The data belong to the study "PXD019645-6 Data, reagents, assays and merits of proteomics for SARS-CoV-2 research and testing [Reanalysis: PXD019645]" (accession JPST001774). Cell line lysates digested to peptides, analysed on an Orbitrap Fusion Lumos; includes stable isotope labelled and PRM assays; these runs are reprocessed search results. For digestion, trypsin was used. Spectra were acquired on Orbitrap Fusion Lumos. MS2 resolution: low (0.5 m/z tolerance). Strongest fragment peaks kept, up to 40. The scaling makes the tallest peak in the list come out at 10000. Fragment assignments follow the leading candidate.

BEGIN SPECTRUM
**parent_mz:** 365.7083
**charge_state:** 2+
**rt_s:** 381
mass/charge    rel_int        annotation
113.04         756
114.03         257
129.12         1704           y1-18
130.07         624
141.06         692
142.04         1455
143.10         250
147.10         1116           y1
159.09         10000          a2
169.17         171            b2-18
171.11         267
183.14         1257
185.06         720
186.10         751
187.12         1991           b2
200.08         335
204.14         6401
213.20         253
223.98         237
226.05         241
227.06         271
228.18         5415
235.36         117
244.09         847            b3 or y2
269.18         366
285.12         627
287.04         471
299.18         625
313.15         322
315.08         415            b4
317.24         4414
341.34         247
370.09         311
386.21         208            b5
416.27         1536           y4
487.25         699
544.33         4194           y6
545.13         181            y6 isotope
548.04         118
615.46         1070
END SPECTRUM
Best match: VSGAATPK
Certainty: high, 99%
Modifications: none
Elemental formula: C31H55N9O11
Error: -0.1 ppm
Observed mass: 729.402 Da